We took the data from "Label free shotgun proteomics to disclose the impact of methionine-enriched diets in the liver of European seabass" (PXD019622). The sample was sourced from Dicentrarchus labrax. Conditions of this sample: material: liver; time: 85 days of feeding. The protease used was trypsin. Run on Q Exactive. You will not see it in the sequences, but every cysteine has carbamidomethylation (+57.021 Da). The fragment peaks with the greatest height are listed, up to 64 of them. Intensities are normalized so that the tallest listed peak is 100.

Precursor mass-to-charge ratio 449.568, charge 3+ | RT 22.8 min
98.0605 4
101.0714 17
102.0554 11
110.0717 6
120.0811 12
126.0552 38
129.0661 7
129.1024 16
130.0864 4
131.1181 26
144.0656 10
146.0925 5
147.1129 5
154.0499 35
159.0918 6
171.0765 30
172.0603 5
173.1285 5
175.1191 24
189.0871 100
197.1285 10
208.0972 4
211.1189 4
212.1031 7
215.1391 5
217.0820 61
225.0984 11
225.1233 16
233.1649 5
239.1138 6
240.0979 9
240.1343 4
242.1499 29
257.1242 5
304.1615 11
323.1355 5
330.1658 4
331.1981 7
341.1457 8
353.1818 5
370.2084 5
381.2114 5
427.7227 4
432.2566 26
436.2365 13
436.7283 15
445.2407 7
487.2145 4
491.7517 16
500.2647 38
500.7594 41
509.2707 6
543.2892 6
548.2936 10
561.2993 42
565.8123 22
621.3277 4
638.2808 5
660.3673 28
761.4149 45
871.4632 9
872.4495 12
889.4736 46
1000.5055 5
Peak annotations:
- 101.0714: Imm-Q
- 102.0554: Imm-E
- 175.1191: y1
- 189.0871: a2
- 217.0820: b2
- 242.1499: int(LQ)
- 257.1242: int(QQ)
- 304.1615: y2
- 330.1658: b3
- 370.2084: int(LQQ)
- 381.2114: y6 2+
- 432.2566: y3
- 436.2365: y7-H2O 2+
- 436.7283: y7-NH3 2+
- 445.2407: y7 2+
- 500.2647: y8-H2O 2+
- 500.7594: y8-NH3 2+
- 509.2707: y8 2+
- 543.2892: y4-H2O
- 561.2993: y4
- 565.8123: y9 2+
- 621.3277: y10-H2O 2+
- 660.3673: y5
- 761.4149: y6
- 871.4632: y7-H2O
- 872.4495: y7-NH3
- 889.4736: y7
- 1000.5055: y8-NH3
Proposed sequence: SELQQTVEKER (prob. 99%)
PTMs: none
Formula: C55H95N17O22
Calculated mass: 1345.6838 Da
Matched intensity: 64%
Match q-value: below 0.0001
Precursor neutral mass: 1345.682 Da